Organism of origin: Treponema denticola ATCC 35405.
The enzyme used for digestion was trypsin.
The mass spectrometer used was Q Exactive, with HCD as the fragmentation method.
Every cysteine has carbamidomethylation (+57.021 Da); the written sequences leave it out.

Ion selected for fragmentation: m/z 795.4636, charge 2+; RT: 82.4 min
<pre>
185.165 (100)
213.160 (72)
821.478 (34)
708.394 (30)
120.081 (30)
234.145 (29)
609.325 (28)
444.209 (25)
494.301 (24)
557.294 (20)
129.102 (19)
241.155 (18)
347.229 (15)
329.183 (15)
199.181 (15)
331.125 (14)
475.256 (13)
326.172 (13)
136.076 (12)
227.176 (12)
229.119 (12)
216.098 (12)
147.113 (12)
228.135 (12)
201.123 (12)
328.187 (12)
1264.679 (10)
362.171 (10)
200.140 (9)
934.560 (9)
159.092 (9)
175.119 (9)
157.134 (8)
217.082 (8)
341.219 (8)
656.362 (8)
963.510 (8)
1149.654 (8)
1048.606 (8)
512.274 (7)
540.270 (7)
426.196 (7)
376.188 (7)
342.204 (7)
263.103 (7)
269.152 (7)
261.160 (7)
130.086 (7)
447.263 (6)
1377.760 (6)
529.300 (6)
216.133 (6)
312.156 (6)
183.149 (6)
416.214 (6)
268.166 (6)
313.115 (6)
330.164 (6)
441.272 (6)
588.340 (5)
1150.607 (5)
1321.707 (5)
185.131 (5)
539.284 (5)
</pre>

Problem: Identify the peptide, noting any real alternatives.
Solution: VLLDTNIIVDFLSK
Confidence: 99%

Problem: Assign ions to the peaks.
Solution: 185.165 (a2), 213.160 (b2), 821.478 (y7), 708.394 (y6), 120.081 (Imm-F), 234.145 (y2), 609.325 (y5), 444.209 (internal LDTN), 494.301 (y4), 129.102 (y1-H2O), 347.229 (y3), 329.183 (internal TNI), 199.181 (internal LL-CO), 331.125 (internal DTN), 475.256 (internal IVDF), 227.176 (internal LL), 229.119 (internal LD), 216.098 (internal TN), 147.113 (y1), 228.135 (internal NI), 201.123 (internal LS), 328.187 (internal IVD), 1264.679 (y11), 362.171 (internal VDF), 200.140 (internal NI-CO), 934.560 (y8), 217.082 (internal DT), 341.219 (internal NII), 656.362 (b6), 1149.654 (y10), 1048.606 (y9), 376.188 (internal DFL), 342.204 (internal LLD), 263.103 (internal DF), 261.160 (internal FL), 130.086 (y1-NH3), 1377.760 (y12), 216.133 (y2-H2O), 312.156 (internal LDT-H2O), 313.115 (internal DTN-H2O), 330.164 (internal LDT), 441.272 (b4)

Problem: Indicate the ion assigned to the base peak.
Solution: mz=185.165; ion=a2; description=the first 2 residues (VL), charge 1+, minus CO